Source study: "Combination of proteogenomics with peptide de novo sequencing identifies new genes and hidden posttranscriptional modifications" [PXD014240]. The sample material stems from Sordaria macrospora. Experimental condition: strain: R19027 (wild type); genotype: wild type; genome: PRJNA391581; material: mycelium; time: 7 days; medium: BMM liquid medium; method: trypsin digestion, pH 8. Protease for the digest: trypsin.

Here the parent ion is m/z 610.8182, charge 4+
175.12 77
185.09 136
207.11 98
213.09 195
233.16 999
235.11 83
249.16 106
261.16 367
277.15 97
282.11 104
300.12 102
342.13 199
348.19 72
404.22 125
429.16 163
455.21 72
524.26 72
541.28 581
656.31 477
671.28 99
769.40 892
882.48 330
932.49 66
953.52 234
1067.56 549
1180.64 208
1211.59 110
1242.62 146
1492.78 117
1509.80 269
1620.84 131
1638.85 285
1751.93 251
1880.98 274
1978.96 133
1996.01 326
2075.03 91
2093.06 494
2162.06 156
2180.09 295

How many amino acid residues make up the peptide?
The peptide is 21 residues long.

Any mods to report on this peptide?
No reportable modification.

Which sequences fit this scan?
LFSPDELESNKLNAILDHTQR (confidence 99%)

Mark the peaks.
y1 at 175.12; SP internal at 185.09; FS-CO internal at 207.11; PD internal at 213.09; a2 at 233.16; FS internal at 235.11; b2 at 261.16; SPD-H2O internal at 282.11; SPD internal at 300.12; PDE internal at 342.13; b3 at 348.19; y3 at 404.22; SPDE internal at 429.16; PDEL internal at 455.21; y4-NH3 at 524.26; y4 at 541.28; y5 at 656.31; PDELES internal at 671.28; y6 at 769.40; y7 at 882.48; y16-NH3++ at 932.49; y8 at 953.52; y9 at 1067.56; y10 at 1180.64; y13-NH3 at 1492.78; y13 at 1509.80; y14-H2O at 1620.84; y14 at 1638.85; y15 at 1751.93; y16 at 1880.98; y17 at 1996.01; y18-H2O at 2075.03; y18 at 2093.06; y19-H2O at 2162.06; y19 at 2180.09

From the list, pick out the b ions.
b2 and b3.

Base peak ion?
The ion observed at m/z 233.16 is a2. It represents the first 2 residues (LF), charge 1+, minus CO.